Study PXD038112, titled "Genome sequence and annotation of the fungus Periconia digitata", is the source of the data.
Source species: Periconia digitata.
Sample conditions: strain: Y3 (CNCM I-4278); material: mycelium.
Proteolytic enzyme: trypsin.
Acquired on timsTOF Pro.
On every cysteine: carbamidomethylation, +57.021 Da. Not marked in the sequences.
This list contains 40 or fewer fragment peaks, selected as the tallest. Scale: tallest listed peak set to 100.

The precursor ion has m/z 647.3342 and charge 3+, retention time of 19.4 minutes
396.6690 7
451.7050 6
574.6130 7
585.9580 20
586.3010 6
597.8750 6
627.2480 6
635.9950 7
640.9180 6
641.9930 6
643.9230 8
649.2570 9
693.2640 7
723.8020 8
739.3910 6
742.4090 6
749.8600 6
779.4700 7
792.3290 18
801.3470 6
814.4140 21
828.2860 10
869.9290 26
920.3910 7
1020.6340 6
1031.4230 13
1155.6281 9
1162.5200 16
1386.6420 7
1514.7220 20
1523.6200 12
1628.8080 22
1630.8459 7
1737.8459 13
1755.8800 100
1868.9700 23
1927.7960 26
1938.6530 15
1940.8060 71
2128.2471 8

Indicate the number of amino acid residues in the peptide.
Number of residues: 17.

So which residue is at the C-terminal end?
Residue: lysine (K).

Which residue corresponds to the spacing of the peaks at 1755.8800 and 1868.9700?
The residue matching the gap of 113.0900 is leucine or isoleucine (L/I), residue mass 113.0841.

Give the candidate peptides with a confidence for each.
AIQIKPQIQQVNDDSDK - near certain, 99%

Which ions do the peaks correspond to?
* 1755.8800 = y15
* 869.9290 = y15-NH3 2+
* 1868.9700 = y16
* 814.4140 = y14 2+
* 1514.7220 = y13
* 792.3290 = y7
* 1737.8459 = y15-H2O
* 1031.4230 = y9-NH3
* 1386.6420 = y12
* 779.4700 = b7
* 693.2640 = y6
* 396.6690 = y7 2+
* 920.3910 = y8